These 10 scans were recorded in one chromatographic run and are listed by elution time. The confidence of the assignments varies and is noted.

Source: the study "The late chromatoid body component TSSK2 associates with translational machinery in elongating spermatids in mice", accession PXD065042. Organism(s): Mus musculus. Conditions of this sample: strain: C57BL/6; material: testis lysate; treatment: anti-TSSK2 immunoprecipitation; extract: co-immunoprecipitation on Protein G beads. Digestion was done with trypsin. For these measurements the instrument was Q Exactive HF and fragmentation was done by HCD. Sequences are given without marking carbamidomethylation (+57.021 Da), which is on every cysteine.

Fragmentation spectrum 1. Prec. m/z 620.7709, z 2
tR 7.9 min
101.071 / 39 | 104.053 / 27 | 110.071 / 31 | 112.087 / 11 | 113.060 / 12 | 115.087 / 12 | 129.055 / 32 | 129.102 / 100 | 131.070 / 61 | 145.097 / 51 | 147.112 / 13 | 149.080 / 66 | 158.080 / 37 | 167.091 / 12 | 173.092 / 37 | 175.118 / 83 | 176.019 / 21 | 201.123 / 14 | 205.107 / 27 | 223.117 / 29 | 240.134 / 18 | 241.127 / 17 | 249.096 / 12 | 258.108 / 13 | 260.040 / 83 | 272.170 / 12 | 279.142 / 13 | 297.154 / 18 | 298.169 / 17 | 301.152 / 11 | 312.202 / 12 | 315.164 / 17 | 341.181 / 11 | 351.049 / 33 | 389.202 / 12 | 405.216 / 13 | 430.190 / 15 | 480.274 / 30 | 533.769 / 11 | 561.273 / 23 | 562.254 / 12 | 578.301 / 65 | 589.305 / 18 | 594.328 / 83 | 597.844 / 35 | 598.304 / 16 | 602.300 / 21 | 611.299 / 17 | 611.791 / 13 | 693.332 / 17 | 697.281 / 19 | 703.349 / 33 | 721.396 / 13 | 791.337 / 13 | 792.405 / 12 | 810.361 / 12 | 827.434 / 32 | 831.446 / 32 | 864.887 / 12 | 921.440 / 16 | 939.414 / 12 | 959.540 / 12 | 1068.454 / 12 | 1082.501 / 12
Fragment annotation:
| m/z | ion |
|---|---|
| 147.11 | y1 |
| 697.28 | y6 |
| 810.36 | y7 |
| 939.41 | y8 |
| 1068.45 | y9 |
| 173.09 | b2 |
| 129.10 | y1-H2O |
| 145.10 | a2 |
Candidate sequences:
  TAEEICESSSK | very likely
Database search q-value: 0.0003; Protein match: GTP-binding protein 2 (Gtpbp2, Q3UJK4)

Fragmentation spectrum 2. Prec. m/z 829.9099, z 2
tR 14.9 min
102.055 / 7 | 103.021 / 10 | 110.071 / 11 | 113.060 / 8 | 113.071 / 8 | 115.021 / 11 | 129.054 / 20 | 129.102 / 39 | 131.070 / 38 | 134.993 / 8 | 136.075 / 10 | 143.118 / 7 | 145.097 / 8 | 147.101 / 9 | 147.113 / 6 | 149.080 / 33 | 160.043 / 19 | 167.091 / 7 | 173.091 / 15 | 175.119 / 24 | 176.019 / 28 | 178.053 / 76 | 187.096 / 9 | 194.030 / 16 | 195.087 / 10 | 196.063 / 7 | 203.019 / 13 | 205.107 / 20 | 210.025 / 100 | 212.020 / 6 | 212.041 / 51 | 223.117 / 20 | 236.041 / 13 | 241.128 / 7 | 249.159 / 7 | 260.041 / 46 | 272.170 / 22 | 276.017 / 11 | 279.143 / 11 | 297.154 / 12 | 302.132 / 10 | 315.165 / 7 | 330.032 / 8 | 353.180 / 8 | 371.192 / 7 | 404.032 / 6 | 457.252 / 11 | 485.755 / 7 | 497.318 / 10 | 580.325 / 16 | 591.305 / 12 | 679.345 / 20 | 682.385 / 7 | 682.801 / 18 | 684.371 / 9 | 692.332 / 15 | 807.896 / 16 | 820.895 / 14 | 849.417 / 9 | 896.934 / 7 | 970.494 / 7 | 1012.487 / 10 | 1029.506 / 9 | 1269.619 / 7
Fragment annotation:
| m/z | ion |
|---|---|
| 175.12 | y1 |
| 272.17 | y2 |
| 1029.51 | y8 |
| 679.35 | y12++ |
| 173.09 | b2 |
| 302.13 | b3 |
| 849.42 | y7-NH3 |
| 1012.49 | y8-NH3 |
| 591.31 | y10-H2O++ |
| 1269.62 | y11-NH3 |
| 145.10 | a2 |
| 820.90 | p-H2O++ |
| 102.06 | imm(E) |
| 136.08 | imm(Y) |
Candidate sequences:
  TAEASGLYTYSSRPR | very likely
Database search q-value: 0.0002

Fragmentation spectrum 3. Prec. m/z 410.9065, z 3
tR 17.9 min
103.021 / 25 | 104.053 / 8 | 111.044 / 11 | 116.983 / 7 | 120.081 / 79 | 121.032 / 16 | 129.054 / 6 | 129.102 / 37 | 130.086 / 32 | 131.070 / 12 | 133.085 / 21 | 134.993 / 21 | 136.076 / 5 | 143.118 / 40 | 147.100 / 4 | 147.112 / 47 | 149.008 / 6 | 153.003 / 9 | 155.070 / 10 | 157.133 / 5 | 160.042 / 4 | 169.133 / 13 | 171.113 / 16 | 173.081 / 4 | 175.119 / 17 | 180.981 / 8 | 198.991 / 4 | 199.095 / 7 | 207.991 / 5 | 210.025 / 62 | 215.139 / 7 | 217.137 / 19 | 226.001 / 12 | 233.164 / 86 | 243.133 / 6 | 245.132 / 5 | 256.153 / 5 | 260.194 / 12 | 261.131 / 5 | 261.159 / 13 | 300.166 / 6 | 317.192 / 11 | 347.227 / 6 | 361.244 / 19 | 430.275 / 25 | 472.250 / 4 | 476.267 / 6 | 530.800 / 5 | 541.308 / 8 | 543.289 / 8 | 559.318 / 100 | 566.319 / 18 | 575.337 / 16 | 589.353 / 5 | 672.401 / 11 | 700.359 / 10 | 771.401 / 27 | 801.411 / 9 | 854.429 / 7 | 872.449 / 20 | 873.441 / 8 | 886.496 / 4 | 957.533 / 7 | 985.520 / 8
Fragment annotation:
| m/z | ion |
|---|---|
| 147.11 | y1 |
| 260.19 | y2 |
| 361.24 | y3 |
| 476.27 | y4 |
| 589.35 | y5 |
| 530.80 | y9++ |
| 566.32 | y10++ |
| 171.11 | b2 |
| 129.10 | y1-H2O |
| 130.09 | y1-NH3 |
| 143.12 | a2 |
Candidate sequences:
  VALRSDLDTLK | near certain
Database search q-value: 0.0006; Protein match: Triokinase/FMN cyclase (Tkfc, Q8VC30)

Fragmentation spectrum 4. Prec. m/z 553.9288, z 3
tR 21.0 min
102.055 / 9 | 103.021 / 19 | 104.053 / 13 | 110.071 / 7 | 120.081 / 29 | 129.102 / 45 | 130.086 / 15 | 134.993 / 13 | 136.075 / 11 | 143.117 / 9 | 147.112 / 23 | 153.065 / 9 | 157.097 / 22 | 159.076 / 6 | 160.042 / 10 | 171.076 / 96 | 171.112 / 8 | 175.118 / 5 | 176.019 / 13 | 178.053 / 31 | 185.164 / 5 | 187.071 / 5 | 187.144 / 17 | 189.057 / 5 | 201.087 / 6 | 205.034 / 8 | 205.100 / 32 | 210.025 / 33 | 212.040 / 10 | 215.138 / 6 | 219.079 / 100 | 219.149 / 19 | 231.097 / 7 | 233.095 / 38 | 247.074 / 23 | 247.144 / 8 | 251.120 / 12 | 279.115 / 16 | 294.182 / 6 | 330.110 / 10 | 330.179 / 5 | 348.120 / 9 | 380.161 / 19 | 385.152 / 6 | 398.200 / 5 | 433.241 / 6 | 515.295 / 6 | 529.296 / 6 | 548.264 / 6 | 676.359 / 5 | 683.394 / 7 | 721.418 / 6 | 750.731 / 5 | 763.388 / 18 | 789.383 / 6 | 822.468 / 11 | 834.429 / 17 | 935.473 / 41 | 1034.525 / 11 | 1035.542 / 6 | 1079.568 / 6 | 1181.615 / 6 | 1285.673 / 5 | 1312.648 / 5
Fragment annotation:
| m/z | ion |
|---|---|
| 147.11 | y1 |
| 433.24 | y4 |
| 548.26 | y5 |
| 676.36 | y6 |
| 763.39 | y7 |
| 834.43 | y8 |
| 935.47 | y9 |
| 1181.62 | y11 |
| 1312.65 | y12 |
| 247.07 | b2 |
| 348.12 | b3 |
| 129.10 | y1-H2O |
| 130.09 | y1-NH3 |
| 330.11 | b3-H2O |
| 219.08 | a2 |
| 380.16 | internal TMF |
| 104.05 | imm(M) |
| 120.08 | imm(F) |
Candidate sequences:
  DMTMFVTASKDNTAK | near certain
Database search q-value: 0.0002; Protein match: Eukaryotic translation initiation factor 3 subunit I (Eif3i, Q9QZD9)
Probably co-isolated: TLKGETTTEAVDAATAEKVFK, 4+, precursor 553.29. Ions: b2 215.14, y2 294.18, b5 529.30, y6 721.42, y7 822.47, y10 1079.57

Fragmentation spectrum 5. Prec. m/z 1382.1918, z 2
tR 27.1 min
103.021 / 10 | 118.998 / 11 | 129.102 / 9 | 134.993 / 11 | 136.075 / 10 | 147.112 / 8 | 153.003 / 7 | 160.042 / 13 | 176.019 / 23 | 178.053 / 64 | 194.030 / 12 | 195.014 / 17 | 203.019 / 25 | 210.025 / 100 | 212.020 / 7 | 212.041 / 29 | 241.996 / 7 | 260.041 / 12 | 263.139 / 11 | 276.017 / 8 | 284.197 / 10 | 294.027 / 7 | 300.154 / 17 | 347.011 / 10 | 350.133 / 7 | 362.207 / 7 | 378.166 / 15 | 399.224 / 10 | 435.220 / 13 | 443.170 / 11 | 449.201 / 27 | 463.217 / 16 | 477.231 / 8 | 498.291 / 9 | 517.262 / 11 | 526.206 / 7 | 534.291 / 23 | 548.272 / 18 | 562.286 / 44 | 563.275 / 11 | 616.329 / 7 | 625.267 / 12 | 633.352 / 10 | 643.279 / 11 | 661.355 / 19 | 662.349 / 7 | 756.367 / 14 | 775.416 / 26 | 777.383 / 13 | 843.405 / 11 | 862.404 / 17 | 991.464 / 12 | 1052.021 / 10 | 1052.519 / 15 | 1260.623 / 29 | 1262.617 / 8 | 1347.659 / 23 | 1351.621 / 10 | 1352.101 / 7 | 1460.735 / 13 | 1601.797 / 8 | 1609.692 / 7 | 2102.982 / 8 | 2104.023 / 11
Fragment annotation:
| m/z | ion |
|---|---|
| 147.11 | y1 |
| 775.42 | y7 |
| 1260.62 | y12 |
| 1347.66 | y13 |
| 1460.74 | y14 |
| 1052.02 | y20++ |
| 300.15 | b3 |
| 463.22 | b4 |
| 562.29 | b5 |
| 661.36 | b6 |
| 129.10 | y1-H2O |
| 435.22 | a4 |
| 534.29 | a5 |
| 350.13 | internal ADY |
| 362.21 | internal YVV |
| 378.17 | internal DYV |
| 399.22 | internal LSPT |
| 443.17 | internal PGCQ |
| 449.20 | internal ADYV |
| 477.23 | internal DYVV |
| 136.08 | imm(Y) |
| 1052.52 | y20++ 13C |
Candidate sequences:
  LADYVVPGCQTVLSPTASEPDTTLTK | very likely
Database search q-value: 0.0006; Protein match: HECT domain E3 ubiquitin protein ligase 4 (Hectd4, E9Q2E4)

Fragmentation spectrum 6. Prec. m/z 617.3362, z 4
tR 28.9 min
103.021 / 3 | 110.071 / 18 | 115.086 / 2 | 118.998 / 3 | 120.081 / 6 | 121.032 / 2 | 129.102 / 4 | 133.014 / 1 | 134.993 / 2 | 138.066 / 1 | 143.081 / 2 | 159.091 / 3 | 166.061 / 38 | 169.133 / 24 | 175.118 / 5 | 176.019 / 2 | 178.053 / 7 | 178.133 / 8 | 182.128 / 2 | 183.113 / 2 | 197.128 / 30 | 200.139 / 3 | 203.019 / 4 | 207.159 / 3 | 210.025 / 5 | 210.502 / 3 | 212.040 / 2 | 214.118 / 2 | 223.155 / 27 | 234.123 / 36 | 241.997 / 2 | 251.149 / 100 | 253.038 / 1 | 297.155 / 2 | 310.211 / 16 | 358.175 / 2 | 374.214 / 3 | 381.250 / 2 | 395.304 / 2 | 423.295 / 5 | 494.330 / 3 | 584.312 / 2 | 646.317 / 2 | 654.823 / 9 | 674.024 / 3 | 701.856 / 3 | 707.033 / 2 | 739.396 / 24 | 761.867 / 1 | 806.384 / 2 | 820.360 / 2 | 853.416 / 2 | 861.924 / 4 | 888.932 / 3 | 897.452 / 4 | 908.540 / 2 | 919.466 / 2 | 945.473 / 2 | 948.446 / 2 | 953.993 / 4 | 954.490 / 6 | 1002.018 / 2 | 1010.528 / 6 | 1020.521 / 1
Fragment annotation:
| m/z | ion |
|---|---|
| 175.12 | y1 |
| 374.21 | y4 |
| 654.82 | y11++ |
| 761.87 | y13++ |
| 861.92 | y15++ |
| 897.45 | y16++ |
| 953.99 | y17++ |
| 1010.53 | y18++ |
| 674.02 | y18+++ |
| 739.40 | y20+++ |
| 251.15 | b2 |
| 646.32 | y11-NH3++ |
| 853.42 | y15-NH3++ |
| 888.93 | y16-NH3++ |
| 945.47 | y17-NH3++ |
| 1002.02 | y18-NH3++ |
| 223.16 | a2 |
| 115.09 | internal AA-CO |
| 143.08 | internal AA |
| 169.13 | internal PV-CO |
| 197.13 | internal PV |
| 310.21 | internal PVI |
| 423.30 | internal PVIL |
| 494.33 | internal PVILA |
| 110.07 | imm(H) |
| 954.49 | y17++ 13C |
Candidate sequences:
  LHPVILASIVDSYERRNEGAAR | very likely
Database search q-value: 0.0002; Protein match: Eukaryotic translation initiation factor 3 subunit F (Eif3f, Q9DCH4)

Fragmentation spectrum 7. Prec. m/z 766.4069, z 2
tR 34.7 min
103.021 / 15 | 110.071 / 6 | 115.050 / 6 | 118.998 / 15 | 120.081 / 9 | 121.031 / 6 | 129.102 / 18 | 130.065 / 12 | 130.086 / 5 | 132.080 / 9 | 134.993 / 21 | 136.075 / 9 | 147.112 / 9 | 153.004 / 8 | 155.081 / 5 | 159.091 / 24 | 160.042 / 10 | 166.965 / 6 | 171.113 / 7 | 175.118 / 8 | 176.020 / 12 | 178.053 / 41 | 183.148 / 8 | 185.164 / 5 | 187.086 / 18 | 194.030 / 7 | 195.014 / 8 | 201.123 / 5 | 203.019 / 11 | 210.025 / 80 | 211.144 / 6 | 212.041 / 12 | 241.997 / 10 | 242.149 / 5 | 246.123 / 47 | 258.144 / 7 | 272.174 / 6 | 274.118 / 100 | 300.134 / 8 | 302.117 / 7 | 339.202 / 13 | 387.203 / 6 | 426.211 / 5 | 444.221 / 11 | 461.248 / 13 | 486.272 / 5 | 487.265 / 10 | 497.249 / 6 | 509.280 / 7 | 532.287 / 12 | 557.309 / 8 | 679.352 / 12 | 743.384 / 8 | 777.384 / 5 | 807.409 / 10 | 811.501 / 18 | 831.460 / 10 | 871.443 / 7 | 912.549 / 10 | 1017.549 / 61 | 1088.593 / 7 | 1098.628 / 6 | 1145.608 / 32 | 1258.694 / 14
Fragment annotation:
| m/z | ion |
|---|---|
| 147.11 | y1 |
| 461.25 | y3 |
| 532.29 | y4 |
| 679.35 | y5 |
| 807.41 | y6 |
| 1017.55 | y8 |
| 509.28 | y8++ |
| 1088.59 | y9 |
| 1145.61 | y10 |
| 1258.69 | y11 |
| 274.12 | b2 |
| 387.20 | b3 |
| 444.22 | b4 |
| 129.10 | y1-H2O |
| 130.09 | y1-NH3 |
| 258.14 | y2-NH3 |
| 426.21 | b4-H2O |
| 497.25 | b5-H2O |
| 246.12 | a2 |
| 171.11 | internal LG |
| 183.15 | internal PI-CO |
| 211.14 | internal PI |
| 242.15 | internal IQ |
| 339.20 | internal PIQ |
| 486.27 | internal PIQF |
| 557.31 | internal PIQFA |
| 743.38 | internal PIQFAW |
| 120.08 | imm(F) |
| 159.09 | imm(W) |
Candidate sequences:
  SWLGAPIQFAWQK | near certain
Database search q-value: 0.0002; Protein match: WD repeat-containing protein 19 (Wdr19, Q3UGF1)

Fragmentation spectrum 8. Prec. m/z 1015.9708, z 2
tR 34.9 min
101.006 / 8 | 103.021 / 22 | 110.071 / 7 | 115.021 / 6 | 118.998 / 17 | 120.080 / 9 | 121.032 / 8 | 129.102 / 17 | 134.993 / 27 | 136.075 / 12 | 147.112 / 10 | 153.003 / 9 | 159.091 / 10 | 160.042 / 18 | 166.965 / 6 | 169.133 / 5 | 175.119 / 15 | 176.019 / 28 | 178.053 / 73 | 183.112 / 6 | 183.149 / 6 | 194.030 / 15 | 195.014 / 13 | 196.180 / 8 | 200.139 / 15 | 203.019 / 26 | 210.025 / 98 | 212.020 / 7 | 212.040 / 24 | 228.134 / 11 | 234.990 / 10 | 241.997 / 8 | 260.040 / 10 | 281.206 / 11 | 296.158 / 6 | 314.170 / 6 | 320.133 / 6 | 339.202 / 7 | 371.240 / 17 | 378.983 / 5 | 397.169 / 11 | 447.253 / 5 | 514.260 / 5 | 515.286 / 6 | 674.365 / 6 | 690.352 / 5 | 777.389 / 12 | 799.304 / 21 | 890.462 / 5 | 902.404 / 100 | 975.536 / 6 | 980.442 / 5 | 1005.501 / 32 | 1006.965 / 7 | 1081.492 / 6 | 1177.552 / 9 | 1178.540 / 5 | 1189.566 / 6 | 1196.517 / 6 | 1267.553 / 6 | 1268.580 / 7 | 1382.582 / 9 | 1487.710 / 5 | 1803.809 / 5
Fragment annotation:
| m/z | ion |
|---|---|
| 175.12 | y1 |
| 1005.50 | y8 |
| 1177.55 | y10 |
| 1803.81 | y16 |
| 902.40 | y16++ |
| 228.13 | b2 |
| 200.14 | a2 |
| 1006.97 | p-H2O++ |
| 397.17 | internal PPSD |
Candidate sequences:
  QVPPSDTEGDPLMNMLMR | toss-up

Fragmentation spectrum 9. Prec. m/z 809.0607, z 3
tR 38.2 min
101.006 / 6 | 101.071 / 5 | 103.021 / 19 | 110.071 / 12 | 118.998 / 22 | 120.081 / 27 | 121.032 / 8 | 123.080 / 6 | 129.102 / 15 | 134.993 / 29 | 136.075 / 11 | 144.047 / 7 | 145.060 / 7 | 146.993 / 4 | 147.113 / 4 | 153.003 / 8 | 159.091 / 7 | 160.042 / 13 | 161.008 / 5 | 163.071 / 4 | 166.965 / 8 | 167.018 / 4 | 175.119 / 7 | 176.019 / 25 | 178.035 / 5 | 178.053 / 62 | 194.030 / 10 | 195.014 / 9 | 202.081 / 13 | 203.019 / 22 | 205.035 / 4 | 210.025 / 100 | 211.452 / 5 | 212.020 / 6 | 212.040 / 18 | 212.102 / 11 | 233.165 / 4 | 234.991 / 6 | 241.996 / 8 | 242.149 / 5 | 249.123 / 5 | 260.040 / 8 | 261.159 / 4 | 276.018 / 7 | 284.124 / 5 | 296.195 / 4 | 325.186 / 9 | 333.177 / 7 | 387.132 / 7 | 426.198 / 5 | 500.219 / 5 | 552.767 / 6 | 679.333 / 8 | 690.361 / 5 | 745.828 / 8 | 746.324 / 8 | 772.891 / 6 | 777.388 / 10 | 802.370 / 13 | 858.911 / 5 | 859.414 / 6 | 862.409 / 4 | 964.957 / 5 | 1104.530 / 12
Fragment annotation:
| m/z | ion |
|---|---|
| 163.07 | y2 |
| 333.18 | y4 |
| 679.33 | b6 |
| 1104.53 | b11 |
| 552.77 | b11++ |
| 745.83 | b14++ |
| 802.37 | b15++ |
| 858.91 | b16++ |
| 145.06 | y2-H2O |
| 202.08 | y3-H2O |
| 964.96 | b18-NH3++ |
| 101.07 | imm(Q) |
| 110.07 | imm(H) |
| 120.08 | imm(F) |
| 746.32 | b14++ 13C |
| 859.41 | b16++ 13C |
Candidate sequences:
  HCGKPVPADAAPCEILQTFLGGS | very likely
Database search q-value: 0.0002; Protein match: Kinetochore-associated protein 1 (Kntc1, Q8C3Y4)

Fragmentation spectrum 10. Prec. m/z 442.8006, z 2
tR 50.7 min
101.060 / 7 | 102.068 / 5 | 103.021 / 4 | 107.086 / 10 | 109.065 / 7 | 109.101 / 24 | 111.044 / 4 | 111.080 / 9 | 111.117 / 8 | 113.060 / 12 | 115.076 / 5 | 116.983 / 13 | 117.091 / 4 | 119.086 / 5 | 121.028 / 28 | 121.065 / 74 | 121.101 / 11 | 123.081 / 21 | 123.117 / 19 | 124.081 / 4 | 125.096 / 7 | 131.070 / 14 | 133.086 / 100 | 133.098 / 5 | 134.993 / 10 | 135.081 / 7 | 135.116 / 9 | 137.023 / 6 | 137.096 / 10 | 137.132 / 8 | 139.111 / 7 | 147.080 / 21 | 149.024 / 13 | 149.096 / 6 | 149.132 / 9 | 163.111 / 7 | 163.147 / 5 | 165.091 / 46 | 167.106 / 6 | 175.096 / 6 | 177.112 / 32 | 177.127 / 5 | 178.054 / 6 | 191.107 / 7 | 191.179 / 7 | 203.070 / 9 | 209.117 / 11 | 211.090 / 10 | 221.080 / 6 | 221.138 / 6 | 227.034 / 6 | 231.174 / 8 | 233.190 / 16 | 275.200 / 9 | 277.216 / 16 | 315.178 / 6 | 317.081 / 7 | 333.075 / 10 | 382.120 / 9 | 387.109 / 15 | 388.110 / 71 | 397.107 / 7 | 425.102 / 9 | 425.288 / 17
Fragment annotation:
| m/z | ion |
|---|---|
| 425.29 | b4 |
Candidate sequences:
  KPAKSILK | toss-up